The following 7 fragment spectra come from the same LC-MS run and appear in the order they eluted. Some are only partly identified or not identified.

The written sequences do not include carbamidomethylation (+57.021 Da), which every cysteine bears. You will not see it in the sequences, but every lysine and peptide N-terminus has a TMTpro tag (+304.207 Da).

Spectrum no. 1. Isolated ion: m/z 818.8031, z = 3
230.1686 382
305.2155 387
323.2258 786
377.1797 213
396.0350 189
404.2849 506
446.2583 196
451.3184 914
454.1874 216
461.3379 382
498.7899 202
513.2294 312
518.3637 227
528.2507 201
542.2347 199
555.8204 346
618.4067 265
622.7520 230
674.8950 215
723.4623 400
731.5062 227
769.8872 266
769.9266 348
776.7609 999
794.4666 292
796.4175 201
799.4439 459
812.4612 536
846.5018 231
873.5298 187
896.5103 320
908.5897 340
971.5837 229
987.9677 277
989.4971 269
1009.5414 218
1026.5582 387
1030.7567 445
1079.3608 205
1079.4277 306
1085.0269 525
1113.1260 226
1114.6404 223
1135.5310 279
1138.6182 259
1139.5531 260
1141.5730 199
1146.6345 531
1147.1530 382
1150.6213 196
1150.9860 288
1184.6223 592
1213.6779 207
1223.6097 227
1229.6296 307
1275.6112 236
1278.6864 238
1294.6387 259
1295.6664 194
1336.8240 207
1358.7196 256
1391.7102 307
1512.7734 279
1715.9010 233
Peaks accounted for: 1294.6387 y14 | 1391.7102 y15 +P | 723.4623 b9^2 | 528.2507 y7-NH3 | 846.5018 b11-H2O^2 | 461.3379 a2 | 305.2155 cleaved tag
Rank 1: ALAAKPGLDTYSLGGGGAAR (60%); RNCTLVTEFILLGLTSRR with an M+1 precursor (10%)

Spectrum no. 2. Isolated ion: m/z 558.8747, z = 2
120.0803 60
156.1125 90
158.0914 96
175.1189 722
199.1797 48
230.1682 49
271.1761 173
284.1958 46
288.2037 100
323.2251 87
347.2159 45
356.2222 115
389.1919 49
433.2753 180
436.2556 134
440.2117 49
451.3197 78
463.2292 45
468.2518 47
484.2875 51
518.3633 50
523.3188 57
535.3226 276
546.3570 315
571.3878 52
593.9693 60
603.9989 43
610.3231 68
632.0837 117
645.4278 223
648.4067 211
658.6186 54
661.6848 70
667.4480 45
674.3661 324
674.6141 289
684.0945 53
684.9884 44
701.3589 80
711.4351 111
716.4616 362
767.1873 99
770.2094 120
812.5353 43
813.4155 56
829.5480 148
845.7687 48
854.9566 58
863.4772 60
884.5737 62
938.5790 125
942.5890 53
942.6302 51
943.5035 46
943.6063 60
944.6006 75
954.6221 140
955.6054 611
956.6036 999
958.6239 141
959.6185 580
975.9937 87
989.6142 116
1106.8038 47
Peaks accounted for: 175.1189 y1 +R | 288.2037 y2 +L | 571.3878 y5 +VAL | 433.2753 b1 +Q | 546.3570 b2 +L | 645.4278 b3 +V | 716.4616 b4 +A | 829.5480 b5 +L | 942.6302 b6 +L | 158.0914 y1-NH3 | 271.1761 y2-NH3 | 667.4480 y6-NH3 | 518.3633 a2 | 284.1958 int LVA
Rank 1: QLVALLR (45%); QLVALIR (45%); QIIGILR (5%)

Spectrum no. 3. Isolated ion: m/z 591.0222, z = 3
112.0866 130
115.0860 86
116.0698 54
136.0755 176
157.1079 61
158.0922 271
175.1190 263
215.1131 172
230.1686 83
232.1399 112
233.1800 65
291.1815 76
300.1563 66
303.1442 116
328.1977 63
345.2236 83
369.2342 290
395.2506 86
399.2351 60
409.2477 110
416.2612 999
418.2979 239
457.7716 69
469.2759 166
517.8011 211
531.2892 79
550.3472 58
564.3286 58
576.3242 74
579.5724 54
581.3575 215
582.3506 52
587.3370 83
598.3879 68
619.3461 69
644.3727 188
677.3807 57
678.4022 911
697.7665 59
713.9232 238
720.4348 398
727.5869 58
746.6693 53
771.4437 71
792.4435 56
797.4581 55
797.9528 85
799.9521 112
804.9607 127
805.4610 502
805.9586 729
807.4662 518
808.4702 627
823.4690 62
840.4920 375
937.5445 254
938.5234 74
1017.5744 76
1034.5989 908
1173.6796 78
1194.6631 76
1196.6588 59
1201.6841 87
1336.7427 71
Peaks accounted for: 175.1190 y1 +R | 232.1399 y2 +G | 345.2236 y3 +L | 416.2612 y4 +A | 531.2892 y5 +D | 644.3727 y6 +L | 840.4920 y8 +PV | 937.5445 y9 +P | 469.2759 y9^2 | 1034.5989 y10 +P | 517.8011 y10^2 | 677.3807 y12^2 +YR | 418.2979 b1 +L | 581.3575 b2 +Y | 369.2342 b3^2 +R | 678.4022 b9^2 | 713.9232 b10^2 +A | 157.1079 y1-H2O | 158.0922 y1-NH3 | 215.1131 y2-NH3 | 328.1977 y3-NH3 | 399.2351 y4-NH3 | 823.4690 y8-NH3 | 1017.5744 y10-NH3 | 1173.6796 y11-NH3 | 587.3370 y11-NH3^2 | 1336.7427 y12-NH3 | 720.4348 b3-NH3 | 409.2477 b4-NH3^2 | 457.7716 b5-NH3^2 | 300.1563 int LDA | 619.3461 int PPPVLD | 112.0866 imm. R-NH3 | 136.0755 imm. Y
Rank 1: LYRPPPVLDALGR (99%)

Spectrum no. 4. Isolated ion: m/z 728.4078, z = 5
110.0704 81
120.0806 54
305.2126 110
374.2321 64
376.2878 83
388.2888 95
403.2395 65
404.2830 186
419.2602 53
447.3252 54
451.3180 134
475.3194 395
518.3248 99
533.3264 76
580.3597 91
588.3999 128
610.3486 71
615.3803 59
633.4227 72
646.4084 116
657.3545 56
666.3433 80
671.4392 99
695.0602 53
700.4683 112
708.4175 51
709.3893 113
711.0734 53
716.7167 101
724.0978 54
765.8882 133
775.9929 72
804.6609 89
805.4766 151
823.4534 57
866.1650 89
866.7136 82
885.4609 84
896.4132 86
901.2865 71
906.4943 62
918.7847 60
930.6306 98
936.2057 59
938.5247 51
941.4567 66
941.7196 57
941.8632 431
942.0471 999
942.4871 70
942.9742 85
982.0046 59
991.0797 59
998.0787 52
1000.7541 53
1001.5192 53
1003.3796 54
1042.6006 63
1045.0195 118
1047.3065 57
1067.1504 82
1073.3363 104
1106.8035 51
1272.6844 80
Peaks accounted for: 451.3180 y1 +K | 580.3597 y2 +E | 708.4175 y3 +Q | 805.4766 y4 +P | 403.2395 y4^2 | 775.9929 y8^2 | 998.0787 y12^2 | 533.3264 b2 +EV | 646.4084 b3 +I | 765.8882 b11^2 | 110.0704 imm. H | 305.2126 cleaved tag
Rank 1: EVITSDELMAHLGNCLLSIKPQEK (90%)

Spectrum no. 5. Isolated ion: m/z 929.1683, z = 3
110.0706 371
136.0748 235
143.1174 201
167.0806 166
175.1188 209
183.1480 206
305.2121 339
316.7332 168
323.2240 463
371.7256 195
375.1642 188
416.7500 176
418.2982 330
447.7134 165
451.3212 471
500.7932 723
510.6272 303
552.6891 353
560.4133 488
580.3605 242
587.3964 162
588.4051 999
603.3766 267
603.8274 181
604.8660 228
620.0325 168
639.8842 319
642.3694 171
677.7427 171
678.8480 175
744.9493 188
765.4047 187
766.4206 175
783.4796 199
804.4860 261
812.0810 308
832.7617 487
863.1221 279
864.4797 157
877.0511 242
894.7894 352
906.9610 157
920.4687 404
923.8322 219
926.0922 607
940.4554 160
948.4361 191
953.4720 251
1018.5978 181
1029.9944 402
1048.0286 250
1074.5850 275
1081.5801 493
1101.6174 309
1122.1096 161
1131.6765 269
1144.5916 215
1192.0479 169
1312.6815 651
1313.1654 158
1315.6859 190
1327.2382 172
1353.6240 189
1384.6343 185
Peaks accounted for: 451.3212 y1 +K | 580.3605 y2 +E | 766.4206 y4 +AD | 1081.5801 y7 +SEV | 418.2982 b1 +L | 588.4051 b3 +GI | 1018.5978 b7 | 1131.6765 b8 +L | 560.4133 a3 | 305.2121 cleaved tag
Rank 1: LGIPM(+15.99)SVLM(+15.99)GANIASEVADEK (90%)

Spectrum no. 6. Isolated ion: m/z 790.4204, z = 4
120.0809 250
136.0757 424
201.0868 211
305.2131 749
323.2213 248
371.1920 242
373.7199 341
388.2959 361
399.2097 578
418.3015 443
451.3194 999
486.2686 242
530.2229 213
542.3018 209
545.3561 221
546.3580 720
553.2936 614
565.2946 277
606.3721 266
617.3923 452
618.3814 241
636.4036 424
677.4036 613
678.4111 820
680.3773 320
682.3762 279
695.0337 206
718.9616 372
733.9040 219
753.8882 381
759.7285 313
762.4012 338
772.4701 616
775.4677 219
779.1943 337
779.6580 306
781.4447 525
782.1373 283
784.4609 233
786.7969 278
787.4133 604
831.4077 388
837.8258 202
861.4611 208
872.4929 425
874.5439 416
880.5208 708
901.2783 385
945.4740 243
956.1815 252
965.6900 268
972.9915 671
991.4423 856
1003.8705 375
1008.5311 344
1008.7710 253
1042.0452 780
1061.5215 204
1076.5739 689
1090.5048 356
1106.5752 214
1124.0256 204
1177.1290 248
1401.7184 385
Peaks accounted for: 831.4077 y8 | 991.4423 y9 +C | 1090.5048 y10 +V | 1401.7184 y13 +VVI | 1042.0452 y20^2 | 418.3015 b1 +L | 546.3580 b2 +Q | 617.3923 b3 +A | 1076.5739 b7 | 945.4740 b6-H2O | 305.2131 cleaved tag
Rank 1: LQAEGCLPPSLTSVVVIVCGGNNINSR (90%)

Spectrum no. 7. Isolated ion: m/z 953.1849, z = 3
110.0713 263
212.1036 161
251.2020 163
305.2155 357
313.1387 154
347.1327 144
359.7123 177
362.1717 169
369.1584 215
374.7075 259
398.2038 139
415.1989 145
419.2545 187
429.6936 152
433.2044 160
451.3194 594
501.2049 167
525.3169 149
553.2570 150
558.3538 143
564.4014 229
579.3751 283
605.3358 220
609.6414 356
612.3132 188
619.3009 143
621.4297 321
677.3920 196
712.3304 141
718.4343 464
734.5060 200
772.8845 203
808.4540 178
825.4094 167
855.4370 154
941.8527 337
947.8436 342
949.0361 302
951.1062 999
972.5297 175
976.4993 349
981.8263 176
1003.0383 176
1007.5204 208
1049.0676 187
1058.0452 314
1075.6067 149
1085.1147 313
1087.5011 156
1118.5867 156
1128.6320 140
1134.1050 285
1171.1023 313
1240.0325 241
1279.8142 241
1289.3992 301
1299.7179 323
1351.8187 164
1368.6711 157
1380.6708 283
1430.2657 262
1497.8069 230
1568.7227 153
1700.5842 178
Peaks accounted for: 451.3194 y1 +K | 564.4014 y2 +L | 621.4297 y3 +G | 734.5060 y4 +L | 419.2545 b1 +N | 605.3358 b2 +W | 976.4993 b5 +IEE | 1380.6708 b9 | 1118.5867 y18-NH3^2 | 305.2155 cleaved tag
Rank 1: NWIEEVTGM(+15.99)SIGPNFQLGLK (90%)

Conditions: This sample is of Homo sapiens origin. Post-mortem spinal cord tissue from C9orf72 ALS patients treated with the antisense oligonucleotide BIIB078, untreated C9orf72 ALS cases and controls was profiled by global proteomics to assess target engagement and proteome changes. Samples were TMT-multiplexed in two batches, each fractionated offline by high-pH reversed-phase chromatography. Experimental condition: run type: fraction series; material: spinal cord tissue; extract: high-pH reversed-phase peptide fraction; fraction: 24. Cleaved with trypsin. Note that the data were acquired on Orbitrap Astral with HCD fragmentation.